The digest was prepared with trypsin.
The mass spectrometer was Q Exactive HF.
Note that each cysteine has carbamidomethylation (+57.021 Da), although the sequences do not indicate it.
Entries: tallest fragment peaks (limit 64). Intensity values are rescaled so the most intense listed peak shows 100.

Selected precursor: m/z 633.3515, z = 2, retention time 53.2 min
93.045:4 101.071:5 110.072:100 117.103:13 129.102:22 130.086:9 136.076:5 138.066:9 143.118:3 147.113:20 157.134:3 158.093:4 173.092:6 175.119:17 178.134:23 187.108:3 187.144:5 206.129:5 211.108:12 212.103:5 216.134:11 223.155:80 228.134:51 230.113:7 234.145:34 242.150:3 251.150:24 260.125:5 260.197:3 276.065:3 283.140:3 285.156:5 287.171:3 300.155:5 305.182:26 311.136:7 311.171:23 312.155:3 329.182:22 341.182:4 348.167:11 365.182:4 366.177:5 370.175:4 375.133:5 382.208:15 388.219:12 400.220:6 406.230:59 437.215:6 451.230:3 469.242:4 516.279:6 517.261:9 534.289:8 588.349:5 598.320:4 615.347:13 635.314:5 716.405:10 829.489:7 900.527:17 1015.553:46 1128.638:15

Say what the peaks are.
101.07 is imm(Q); 110.07 is imm(H); 158.09 is y1-NH3; 175.12 is y1; 223.16 is a2; 251.15 is b2; 300.16 is internal IDA; 348.17 is b3-H2O; 366.18 is b3; 437.22 is b4; 588.35 is y5; 716.41 is y6; 829.49 is y7; 900.53 is y8; 1015.55 is y9; 1128.64 is y10

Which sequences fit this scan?
HIDAIQTQLAR (prob. 99%)

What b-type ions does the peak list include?
b2, b3 and b4.

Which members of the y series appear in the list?
y1, y5, y6, y7, y8, y9 and y10.